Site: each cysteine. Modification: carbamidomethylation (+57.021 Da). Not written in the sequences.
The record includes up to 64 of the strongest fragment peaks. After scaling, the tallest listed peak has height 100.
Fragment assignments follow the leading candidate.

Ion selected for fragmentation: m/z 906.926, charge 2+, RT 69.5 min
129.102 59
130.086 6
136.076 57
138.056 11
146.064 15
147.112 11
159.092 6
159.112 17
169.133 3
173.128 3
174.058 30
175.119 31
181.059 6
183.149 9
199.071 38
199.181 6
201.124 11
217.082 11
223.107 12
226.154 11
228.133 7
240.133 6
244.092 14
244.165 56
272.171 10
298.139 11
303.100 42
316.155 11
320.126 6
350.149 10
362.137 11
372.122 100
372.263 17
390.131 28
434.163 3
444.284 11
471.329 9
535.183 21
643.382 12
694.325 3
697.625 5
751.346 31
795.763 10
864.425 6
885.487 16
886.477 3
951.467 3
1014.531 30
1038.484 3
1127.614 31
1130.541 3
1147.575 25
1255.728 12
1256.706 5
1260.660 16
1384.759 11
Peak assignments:
147.11: y1 +K
244.17: y2 +P
372.26: y3 +K
471.33: y4 +V
643.38: y6 +GD
1147.58: y10
1260.66: y11 +L
174.06: b1 +(+42.01)-M
303.10: b2 +E
390.13: b3 +S
129.10: y1-18
130.09: y1-17
226.15: y2-18
886.48: y8-18
1130.54: y10-17
372.12: b3-18
535.18: b4-18
146.06: a1
362.14: a3
199.07: int ES-18
217.08: int ES
228.13: int LN
244.09: int NE
320.13: int FGD
136.08: Imm-Y
Top candidate: (+42.01)-MESYLNENFGDVKPK
Posterior probability: 99%
Calculated mass: 1811.8400 Da
Matched intensity: 64%
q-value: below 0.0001
Source protein: Calcium-transporting ATPase 1 (ACA1, Q37145)
Location: 1-15
Order not fixed by the main ion series: N6-F9, G10-D11

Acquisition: The sample comes from Arabidopsis thaliana. Sample details: strain: Col-0; material: roots; treatment: naphthyl acetic acid; dose: 5 µM; time: 3 days after treatment (17 days growth); medium: 0.3x Murashige and Skoog, 1% sucrose, liquid; extract: anti-GFP co-immunoprecipitation of crosslinked microsomes. The peptides result from digestion with trypsin. Measurements were performed with Q Exactive as the instrument.